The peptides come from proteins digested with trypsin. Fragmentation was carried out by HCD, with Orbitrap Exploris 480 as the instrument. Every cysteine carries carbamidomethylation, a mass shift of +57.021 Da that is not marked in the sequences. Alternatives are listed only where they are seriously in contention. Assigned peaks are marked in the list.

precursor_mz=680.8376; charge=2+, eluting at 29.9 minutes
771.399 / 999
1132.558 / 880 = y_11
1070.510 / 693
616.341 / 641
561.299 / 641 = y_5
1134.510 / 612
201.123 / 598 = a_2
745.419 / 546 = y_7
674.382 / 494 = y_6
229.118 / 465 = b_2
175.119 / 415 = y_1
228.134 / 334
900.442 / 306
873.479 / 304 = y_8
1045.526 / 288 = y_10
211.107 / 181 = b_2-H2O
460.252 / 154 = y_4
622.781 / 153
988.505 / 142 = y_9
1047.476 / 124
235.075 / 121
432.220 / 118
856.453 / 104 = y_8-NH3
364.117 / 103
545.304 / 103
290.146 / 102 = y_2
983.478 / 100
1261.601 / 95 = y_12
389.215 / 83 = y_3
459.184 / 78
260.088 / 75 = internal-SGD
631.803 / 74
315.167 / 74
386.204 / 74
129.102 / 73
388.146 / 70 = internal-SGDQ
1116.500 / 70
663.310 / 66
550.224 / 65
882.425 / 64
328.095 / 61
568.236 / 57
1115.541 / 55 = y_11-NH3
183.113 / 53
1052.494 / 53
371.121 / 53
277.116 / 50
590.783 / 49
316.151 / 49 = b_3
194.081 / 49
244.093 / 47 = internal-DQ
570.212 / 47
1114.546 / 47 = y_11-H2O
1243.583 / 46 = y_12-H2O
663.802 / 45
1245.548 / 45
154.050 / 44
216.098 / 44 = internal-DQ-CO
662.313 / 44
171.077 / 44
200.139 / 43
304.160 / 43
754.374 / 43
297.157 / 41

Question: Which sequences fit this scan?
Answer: VESGDQAITAVDR
Conf.: 0.99

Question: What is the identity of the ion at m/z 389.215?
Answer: m/z 389.215 corresponds to y_3, i.e. the last 3 residues (VDR), charge 1+.

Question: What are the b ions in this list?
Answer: b2 and b3.

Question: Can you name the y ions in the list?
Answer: y1, y2, y3, y4, y5, y6, y7, y8, y9, y10, y11 and y12.